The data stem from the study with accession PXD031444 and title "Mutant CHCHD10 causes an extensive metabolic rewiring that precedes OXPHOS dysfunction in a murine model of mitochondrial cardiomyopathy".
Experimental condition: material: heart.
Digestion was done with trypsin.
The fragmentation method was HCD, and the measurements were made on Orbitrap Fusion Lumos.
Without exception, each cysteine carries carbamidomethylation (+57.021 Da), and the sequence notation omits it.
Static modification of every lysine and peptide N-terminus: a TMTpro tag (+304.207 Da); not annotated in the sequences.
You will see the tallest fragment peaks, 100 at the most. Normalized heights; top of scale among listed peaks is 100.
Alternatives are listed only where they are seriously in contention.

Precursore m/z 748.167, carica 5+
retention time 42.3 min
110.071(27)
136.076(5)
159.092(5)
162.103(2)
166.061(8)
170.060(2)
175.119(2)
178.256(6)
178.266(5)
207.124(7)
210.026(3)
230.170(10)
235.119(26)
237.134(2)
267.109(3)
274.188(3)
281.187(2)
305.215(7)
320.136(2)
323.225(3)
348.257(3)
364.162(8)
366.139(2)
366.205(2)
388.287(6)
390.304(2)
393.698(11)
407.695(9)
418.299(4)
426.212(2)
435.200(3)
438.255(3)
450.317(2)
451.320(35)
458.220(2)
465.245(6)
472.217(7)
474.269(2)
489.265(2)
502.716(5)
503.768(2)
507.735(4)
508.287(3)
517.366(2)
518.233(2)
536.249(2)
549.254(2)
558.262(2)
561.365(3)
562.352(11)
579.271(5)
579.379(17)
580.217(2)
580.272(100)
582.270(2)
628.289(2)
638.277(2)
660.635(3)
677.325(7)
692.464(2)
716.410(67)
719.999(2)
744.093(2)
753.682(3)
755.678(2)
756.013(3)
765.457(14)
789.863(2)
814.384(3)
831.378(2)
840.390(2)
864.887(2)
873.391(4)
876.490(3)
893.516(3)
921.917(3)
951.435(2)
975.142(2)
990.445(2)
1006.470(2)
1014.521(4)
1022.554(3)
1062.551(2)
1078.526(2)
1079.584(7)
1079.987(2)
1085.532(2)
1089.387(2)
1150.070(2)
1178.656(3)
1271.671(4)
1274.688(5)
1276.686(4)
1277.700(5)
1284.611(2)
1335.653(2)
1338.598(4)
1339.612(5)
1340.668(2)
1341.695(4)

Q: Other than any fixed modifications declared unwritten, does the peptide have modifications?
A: No reportable modification.

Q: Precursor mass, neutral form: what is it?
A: First m/z − 1.00728, then × 5: 3735.799 Da.

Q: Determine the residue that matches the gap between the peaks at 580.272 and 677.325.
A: The two peaks differ by 97.053; this matches proline (P), residue mass 97.053.

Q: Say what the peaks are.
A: 451.320 [y1 +K]; 579.379 [y2 +Q]; 765.457 [y3 +W]; 893.516 [y4 +Q]; 1022.554 [y5 +E]; 1079.584 [y6 +G]; 1178.656 [y7 +V]; 975.142 [y19(3+)]; 465.245 [b1 +C]; 580.272 [b2 +D]; 677.325 [b3 +P]; 814.384 [b4 +H]; 407.695 [b4(2+)]; 472.217 [b5(2+) +E]; 507.735 [b6(2+) +A]; 558.262 [b7(2+) +T]; 638.277 [b8(2+) +C]; 719.999 [b13(3+)]; 753.682 [b14(3+) +T]; 561.365 [y2-H2O]; 562.352 [y2-NH3]; 876.490 [y4-NH3]; 1062.551 [y6-NH3]; 549.254 [b7-H2O(2+)]; 207.124 [internal PH-CO]; 235.119 [internal PH]; 237.134 [internal HV]; 267.109 [internal HE]; 364.162 [internal PHE]; 435.200 [internal PHEA]; 536.249 [internal PHEAT]; 110.071 [Imm-H]; 136.076 [Imm-Y]; 159.092 [Imm-W]; 305.215 [whole tag]

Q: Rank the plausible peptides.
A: CDPHEATCYDDGKTYHVGEQWQK - 99%